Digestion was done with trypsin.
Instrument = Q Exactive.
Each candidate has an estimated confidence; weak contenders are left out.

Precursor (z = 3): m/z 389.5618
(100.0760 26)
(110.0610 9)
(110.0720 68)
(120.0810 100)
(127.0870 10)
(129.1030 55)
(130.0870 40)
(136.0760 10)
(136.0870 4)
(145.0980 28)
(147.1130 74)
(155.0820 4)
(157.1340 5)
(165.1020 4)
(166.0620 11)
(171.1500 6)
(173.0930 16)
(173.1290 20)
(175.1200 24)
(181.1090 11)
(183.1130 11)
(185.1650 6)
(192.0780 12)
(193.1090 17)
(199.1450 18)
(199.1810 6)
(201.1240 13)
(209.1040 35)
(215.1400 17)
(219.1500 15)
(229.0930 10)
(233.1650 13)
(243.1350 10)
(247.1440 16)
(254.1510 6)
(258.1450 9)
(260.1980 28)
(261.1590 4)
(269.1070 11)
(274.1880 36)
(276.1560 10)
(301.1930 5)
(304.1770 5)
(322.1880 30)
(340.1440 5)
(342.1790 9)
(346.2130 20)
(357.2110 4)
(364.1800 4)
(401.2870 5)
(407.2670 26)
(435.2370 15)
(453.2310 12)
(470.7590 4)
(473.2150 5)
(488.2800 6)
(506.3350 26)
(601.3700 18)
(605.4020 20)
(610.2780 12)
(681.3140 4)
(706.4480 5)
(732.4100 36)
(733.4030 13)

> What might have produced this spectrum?
ILAHMLNNIK
Confidence in the match: confident
Runners-up: none found

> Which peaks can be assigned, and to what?
147.1130 -> y1, 260.1980 -> y2, 488.2800 -> y4, 601.3700 -> y5, 301.1930 -> y5++, 732.4100 -> y6, 435.2370 -> y7++, 470.7590 -> y8++, 129.1030 -> y1-H2O, 130.0870 -> y1-NH3, 357.2110 -> y3-NH3, 199.1810 -> a2, 322.1880 -> int(LAH), 340.1440 -> int(AHM), 342.1790 -> int(LNN), 453.2310 -> int(LAHM), 110.0720 -> Imm-H

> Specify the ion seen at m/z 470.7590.
That's y8++ at m/z 470.7590, in other words the last 8 residues (AHMLNNIK), charge 2+.

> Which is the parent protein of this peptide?
Rho-GTPase-activating protein 8 (NCU09537, Q7S2C4), residues 210 to 219.

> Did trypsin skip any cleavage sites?
None were missed.

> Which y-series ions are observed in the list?
y1, y2, y4, y5, y6, y7 and y8.